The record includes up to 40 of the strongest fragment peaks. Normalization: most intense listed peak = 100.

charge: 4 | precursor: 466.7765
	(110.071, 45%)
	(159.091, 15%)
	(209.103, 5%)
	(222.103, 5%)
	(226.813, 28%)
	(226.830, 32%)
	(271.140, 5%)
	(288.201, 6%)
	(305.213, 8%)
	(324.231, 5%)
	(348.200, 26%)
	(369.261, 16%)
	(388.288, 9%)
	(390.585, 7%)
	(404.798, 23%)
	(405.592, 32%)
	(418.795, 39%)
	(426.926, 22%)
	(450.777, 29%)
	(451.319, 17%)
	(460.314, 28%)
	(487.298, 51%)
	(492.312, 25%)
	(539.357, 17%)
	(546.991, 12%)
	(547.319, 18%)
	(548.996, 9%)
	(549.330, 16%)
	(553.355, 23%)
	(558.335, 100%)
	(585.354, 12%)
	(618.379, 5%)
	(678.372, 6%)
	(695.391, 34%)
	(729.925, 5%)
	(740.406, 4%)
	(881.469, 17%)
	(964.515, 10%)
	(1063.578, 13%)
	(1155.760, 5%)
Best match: [TMTpro]-K[TMTpro]VM[Oxidation]WHAAQIR [secure, 99%]
Modified residues: a TMTpro tag on the N-terminus, a TMTpro tag on K1 and oxidation on M3 | Formula: C72[13C]14H140N20[15N]4O19S | Calculated monoisotopic mass: 1863.0798 Da | Error: -1.6 ppm | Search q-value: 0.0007 | Stretches of unproven order: A7-Q8, I9-R10
Ions assigned: {"558.335": "y_5", "487.298": "y_4", "110.071": "imm(H)", "418.795": "b_2(2+)", "695.391": "y_6", "450.777": "parent-64(4+)", "348.200": "y_6(2+)", "492.312": "b_3(2+)", "881.469": "y_7", "369.261": "b_1(2+)", "159.091": "imm(W)", "1063.578": "y_9-64", "585.354": "b_4(2+)", "964.515": "y_8-64", "305.213": "tag ion", "288.201": "y_2", "678.372": "y_6-17", "209.103": "int(HA)", "271.140": "int(AAQ)"}

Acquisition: The digesting enzyme was trypsin. MS/MS acquired on Orbitrap Fusion Lumos.